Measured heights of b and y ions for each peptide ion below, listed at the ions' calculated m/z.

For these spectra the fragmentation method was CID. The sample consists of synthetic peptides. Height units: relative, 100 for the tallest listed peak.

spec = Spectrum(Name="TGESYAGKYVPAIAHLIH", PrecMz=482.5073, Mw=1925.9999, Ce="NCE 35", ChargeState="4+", mass=np.array([156.077,159.076,235.147,260.156,269.161,288.119,291.176,295.674,352.216,382.245,387.735,436.261,440.259,463.938,515.928,518.293,519.304,528.753,547.303,553.623,567.327,577.280,590.341,591.317,609.251,612.798,659.885,695.404,703.425,774.462,776.935,794.368,820.451,871.515,957.431]), rel=np.array([4,10,1,3,1,2,1,2,2,2,3,34,2,9,1,6,6,3,53,2,2,2,42,67,100,3,1,2,3,1,1,6,1,4,2]), ann=["y1","b2","y6+++","y4++","y2","b3","y8+++","y5++","y6++","y3","y7++","y8++","y12+++","y13+++","b15+++","y14+++","y4","b10++","y15+++","b16+++","y10++","b11++","y5","b17+++","b6","b12++","y12++","y13++","y6","y7","y14++","b8","y15++","y8","b9"])

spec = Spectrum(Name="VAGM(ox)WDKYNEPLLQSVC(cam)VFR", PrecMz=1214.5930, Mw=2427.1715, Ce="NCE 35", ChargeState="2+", mass=np.array([375.170,421.256,561.249,581.286,605.763,609.837,674.358,676.276,680.355,731.380,767.387,804.371,812.911,831.403,874.919,876.959,895.445,924.453,934.472,967.434,1004.469,1008.530,1027.512,1054.003,1081.477,1101.030,1121.614,1127.537,1129.540,1218.666,1307.573,1347.709,1420.657,1461.752,1533.741,1624.815,1661.799,1748.831,1752.910,1847.900,1867.937]), rel=np.array([3,5,2,27,3,2,1,9,11,3,54,9,1,2,3,37,46,2,13,21,3,37,9,5,24,12,15,12,47,100,2,37,7,65,15,86,15,5,37,9,16]), ann=["b4","y3","b5","y4","b10++","y10++","y11++","b6","y5","y12++","y6","b7","y13++","b14++","b15++","y14++","y7","b16++","y15++","b8","b17++","y8","y16++","b18++","b9","y17++","y9","b19++","y18++","y10","b11","y11","b12","y12","b13","y13","b14","b15","y14","b16","y15"])

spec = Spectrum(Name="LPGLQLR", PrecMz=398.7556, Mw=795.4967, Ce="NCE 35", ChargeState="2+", mass=np.array([211.144,268.166,293.687,342.214,381.250,416.262,586.367,683.420]), rel=np.array([9,1,4,100,3,4,23,6]), ann=["b2","b3","y5++","y6++","b4","y3","y5","y6"])

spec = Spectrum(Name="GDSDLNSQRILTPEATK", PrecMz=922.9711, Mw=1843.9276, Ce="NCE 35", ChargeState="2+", mass=np.array([319.198,448.240,545.293,602.242,622.354,646.341,679.375,699.355,735.917,759.425,763.876,793.431,799.394,836.947,849.918,872.509,973.433,1028.610,1086.517,1156.668,1199.601,1243.700,1300.649,1357.743,1526.745,1597.782,1698.829]), rel=np.array([6,2,49,2,1,23,4,1,46,8,1,3,2,100,4,5,7,5,11,2,42,6,81,4,16,12,6]), ann=["y3","y4","y5","b6","y11++","y6","y12++","b13++","y13++","y7","b14++","y14++","b15++","y15++","b16++","y8","b9","y9","b10","y10","b11","y11","b12","y12","b14","b15","b16"])

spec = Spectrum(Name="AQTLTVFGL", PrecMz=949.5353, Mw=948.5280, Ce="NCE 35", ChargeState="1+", mass=np.array([301.151,336.192,515.282,536.308,614.351,649.392,750.440,761.419,818.441,878.498]), rel=np.array([4,4,18,18,100,12,26,82,47,2]), ann=["b3","y3","b5","y5","b6","y6","y7","b7","b8","y8"])

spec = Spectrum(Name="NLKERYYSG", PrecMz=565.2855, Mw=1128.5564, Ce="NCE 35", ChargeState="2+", mass=np.array([163.071,228.134,321.190,326.135,356.229,402.722,451.722,484.253,485.272,489.198,508.264,527.769,641.373,645.299,774.342,804.436,902.437,967.500,1015.521]), rel=np.array([2,13,2,4,3,5,65,32,15,2,24,15,7,26,100,11,84,11,1]), ann=["y2","b2","b5++","y3","b3","b6++","y7++","b7++","b4","y4","y8++","b8++","b5","y5","y6","b6","y7","b7","y8"])

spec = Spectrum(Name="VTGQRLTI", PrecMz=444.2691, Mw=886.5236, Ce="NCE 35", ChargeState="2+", mass=np.array([132.102,201.123,233.150,328.198,344.211,346.234,378.722,386.203,394.735,502.335,542.305,630.393,655.389,687.415,756.436,788.462]), rel=np.array([3,31,13,1,7,2,37,6,16,8,6,5,20,100,21,15]), ann=["y1","b2","y2","b6++","y6++","y3","b7++","b4","y7++","y4","b5","y5","b6","y6","b7","y7"])

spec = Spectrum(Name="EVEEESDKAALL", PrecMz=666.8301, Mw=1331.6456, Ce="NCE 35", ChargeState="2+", mass=np.array([229.118,245.186,316.223,358.161,359.211,387.260,487.203,488.253,509.222,515.355,544.741,552.775,601.283,602.309,616.246,630.382,703.278,717.414,818.305,846.457,946.400,975.499,1017.437,1088.474,1104.542,1201.558,1203.610]), rel=np.array([2,6,1,4,2,1,3,1,2,2,16,3,100,30,5,5,1,3,2,2,2,2,2,27,7,5,1]), ann=["b2","y2","y3","b3","y7++","y4","b4","y9++","b9++","y5","b10++","y10++","b11++","y11++","b5","y6","b6","y7","b7","y8","b8","y9","b9","b10","y10","b11","y11"])

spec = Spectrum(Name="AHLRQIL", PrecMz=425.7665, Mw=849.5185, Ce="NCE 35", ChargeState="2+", mass=np.array([132.102,209.103,245.186,303.677,322.187,360.219,390.248,478.288,529.346,606.347,642.430,719.431]), rel=np.array([2,35,2,17,11,100,23,3,16,9,58,8]), ann=["y1","b2","y2","b5++","b3","b6++","y6++","b4","y4","b5","y5","b6"])

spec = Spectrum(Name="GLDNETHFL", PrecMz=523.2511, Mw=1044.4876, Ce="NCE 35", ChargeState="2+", mass=np.array([171.113,279.170,286.140,400.183,416.229,438.198,457.704,494.740,517.277,529.225,630.273,646.320,760.362,767.332,875.389,914.400]), rel=np.array([16,18,15,10,31,39,46,20,36,5,5,21,25,11,100,15]), ann=["b2","y2","b3","b4","y3","y7++","b8++","y8++","y4","b5","b6","y5","y6","b7","y7","b8"])

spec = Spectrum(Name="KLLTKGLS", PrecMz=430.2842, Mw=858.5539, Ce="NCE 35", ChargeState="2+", mass=np.array([219.134,242.186,355.270,366.237,377.763,404.250,456.318,505.298,584.413,618.382,641.434,731.466,754.519]), rel=np.array([2,12,17,3,48,12,8,29,13,100,5,98,5]), ann=["y2","b2","b3","y7++","b7++","y4","b4","y5","b5","y6","b6","y7","b7"])